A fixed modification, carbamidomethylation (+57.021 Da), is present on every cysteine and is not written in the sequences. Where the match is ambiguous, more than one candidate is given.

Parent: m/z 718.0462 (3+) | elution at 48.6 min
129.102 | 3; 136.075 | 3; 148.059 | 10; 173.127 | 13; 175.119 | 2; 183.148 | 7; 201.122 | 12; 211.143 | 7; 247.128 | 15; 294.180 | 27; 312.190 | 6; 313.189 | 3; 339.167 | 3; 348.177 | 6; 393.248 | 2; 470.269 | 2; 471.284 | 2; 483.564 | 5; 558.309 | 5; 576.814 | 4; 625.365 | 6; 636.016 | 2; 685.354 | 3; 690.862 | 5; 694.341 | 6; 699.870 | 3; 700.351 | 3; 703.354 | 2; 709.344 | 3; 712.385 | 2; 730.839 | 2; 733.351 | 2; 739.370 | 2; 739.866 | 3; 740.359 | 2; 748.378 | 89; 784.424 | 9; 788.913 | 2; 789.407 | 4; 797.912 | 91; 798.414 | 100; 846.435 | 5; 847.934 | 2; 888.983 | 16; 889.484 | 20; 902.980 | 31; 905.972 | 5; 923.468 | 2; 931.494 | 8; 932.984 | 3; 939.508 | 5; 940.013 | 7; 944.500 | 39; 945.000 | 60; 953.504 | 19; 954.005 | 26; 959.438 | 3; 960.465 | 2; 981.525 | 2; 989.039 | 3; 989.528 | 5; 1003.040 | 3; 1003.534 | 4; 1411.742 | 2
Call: RELQSAVPRDVEDVPITVE (confident)
Modifications: none | Elemental formula: C92H154N26O33 | Calculated monoisotopic mass: 2151.1172 Da | Intensity explained: 81% | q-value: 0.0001 | From protein: Bystin (BYSL, Q13895) | Position in protein: 419-437 | Protein's organism: Homo sapiens | Observed mass: 2151.117 Da
Fragment annotation: y1 148.059, TV-CO internal 173.127, PI-CO internal 183.148, TV internal 201.122, PI internal 211.143, y2 247.128, PIT-H2O internal 294.180, PIT internal 312.190, y3 348.177, y5 558.309, b10++ 576.814, b6 685.354, b12++ 690.862, b13-H2O++ 739.370, b13-NH3++ 739.866, b13++ 748.378, b7 784.424, b14-H2O++ 788.913, b14-NH3++ 789.407, b14++ 797.912, b14++ isotope 798.414, b15++ 846.435, b16++ 902.980, b17-H2O++ 944.500, b17-NH3++ 945.000, b17++ 953.504, b17++ isotope 954.005, b18++ 1003.040, b18++ isotope 1003.534

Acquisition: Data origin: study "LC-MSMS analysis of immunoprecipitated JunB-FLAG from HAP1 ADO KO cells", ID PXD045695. The sample was obtained from Homo sapiens. Recorded for this sample: strain: HAP1; material: cells; genotype: ADO knockout, transfected with JUNB-FLAG plasmid; health: chronic myelogenous leukemia derived cell line; treatment: non-targeting control siRNA; dose: 25 nM siRNA; medium: IMDM; extract: JUNB-FLAG immunoprecipitation (Flag-Trap), Arg-C digest. The mass spectrometer used was Orbitrap Eclipse, with HCD as the fragmentation method.